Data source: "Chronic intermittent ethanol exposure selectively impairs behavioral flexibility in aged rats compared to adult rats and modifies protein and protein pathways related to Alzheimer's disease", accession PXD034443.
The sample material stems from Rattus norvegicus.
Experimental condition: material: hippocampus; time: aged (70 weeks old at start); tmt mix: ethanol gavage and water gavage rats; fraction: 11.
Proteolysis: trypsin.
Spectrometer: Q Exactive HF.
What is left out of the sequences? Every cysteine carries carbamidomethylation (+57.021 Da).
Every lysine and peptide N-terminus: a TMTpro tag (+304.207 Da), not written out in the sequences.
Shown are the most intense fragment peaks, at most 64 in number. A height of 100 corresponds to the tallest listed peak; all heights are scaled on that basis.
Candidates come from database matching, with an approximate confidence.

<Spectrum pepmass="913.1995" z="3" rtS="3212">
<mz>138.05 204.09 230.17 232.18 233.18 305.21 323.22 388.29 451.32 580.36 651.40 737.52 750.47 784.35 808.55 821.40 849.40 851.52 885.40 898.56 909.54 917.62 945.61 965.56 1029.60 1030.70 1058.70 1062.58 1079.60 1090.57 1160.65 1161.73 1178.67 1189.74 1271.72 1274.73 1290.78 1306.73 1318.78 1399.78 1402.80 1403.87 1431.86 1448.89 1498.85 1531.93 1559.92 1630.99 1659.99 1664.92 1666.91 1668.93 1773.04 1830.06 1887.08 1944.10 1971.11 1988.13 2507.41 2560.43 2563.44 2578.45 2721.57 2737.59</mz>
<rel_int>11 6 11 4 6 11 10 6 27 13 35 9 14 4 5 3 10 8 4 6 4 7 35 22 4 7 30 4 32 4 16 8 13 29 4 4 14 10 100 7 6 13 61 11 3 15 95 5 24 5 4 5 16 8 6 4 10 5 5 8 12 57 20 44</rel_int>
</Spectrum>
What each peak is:
| m/z | ion |
|---|---|
| 451.32 | y1 +K |
| 580.36 | y2 +E |
| 651.40 | y3 +A |
| 750.47 | y4 +V |
| 851.52 | y5 +T |
| 965.56 | y7 +GG |
| 1079.60 | y8 +N |
| 1178.67 | y9 +V |
| 1306.73 | y10 +Q |
| 737.52 | b1 +K |
| 808.55 | b2 +A |
| 945.61 | b3 +H |
| 1058.70 | b4 +L |
| 1189.74 | b5 +M |
| 1318.78 | b6 +E |
| 1431.86 | b7 +I |
| 1559.92 | b8 +Q |
| 1773.04 | b10 +VN |
| 1830.06 | b11 +G |
| 1887.08 | b12 +G |
| 1988.13 | b13 +T |
| 1062.58 | y8-NH3 |
| 1971.11 | b13-NH3 |
| 917.62 | a3 |
| 1030.70 | a4 |
| 1290.78 | a6 |
| 1403.87 | a7 |
| 1531.93 | a8 |
| 2737.59 | precursor |
| 305.21 | intact tag |
Best match: KAHLMEIQVNGGTVAEK [0.99]
Mods: only the fixed ones
Formula: C102[13C]21H208N26[15N]6O34S
Monoisotopic mass: 2736.5778 Da
Explained intensity: 70%
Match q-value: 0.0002
Observed mass: 2736.577 Da
Order not shown by the fragments: none